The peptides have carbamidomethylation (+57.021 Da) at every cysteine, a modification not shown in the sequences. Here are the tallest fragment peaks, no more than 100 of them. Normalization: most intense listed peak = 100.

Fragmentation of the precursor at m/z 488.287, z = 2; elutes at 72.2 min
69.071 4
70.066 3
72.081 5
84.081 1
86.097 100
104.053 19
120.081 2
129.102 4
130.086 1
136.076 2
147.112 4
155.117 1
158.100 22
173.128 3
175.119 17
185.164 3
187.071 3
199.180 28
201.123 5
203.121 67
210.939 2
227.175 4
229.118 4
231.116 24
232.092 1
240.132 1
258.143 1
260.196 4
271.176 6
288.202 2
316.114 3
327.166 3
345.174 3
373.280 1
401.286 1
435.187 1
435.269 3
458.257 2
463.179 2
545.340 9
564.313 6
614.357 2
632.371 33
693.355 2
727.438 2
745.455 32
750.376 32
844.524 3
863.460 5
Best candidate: MVISGSLLR
Conf.: 99%
Modified residues: none | Bonds covered: 7 of 8 | Order not fixed by the main ion series: G5-S6
Interpreted peaks: 175.119 [y1] | 288.202 [y2] | 401.286 [y3] | 545.340 [y5] | 632.371 [y6] | 745.455 [y7] | 844.524 [y8] | 231.116 [b2] | 271.176 [y2-NH3] | 614.357 [y6-H2O] | 727.438 [y7-H2O] | 203.121 [a2] | 173.128 [IS-CO internal] | 201.123 [IS internal] | 232.092 [SGS internal] | 240.132 [ISG-H2O internal] | 258.143 [ISG internal] | 345.174 [ISGS internal] | 72.081 [Imm-V] | 86.097 [Imm-L/I] | 104.053 [Imm-M]
Apparently also in the isolation window: IIGEEFIR (2+, m/z 488.78): 227.175 [b2] | 435.269 [y3] | 564.313 [y4] | 693.355 [y5] | 750.376 [y6] | 863.460 [y7]

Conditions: Recorded for this sample: organism: human gut metagenome; material: feces. The protease here was trypsin. The instrument in this experiment was Q Exactive HF.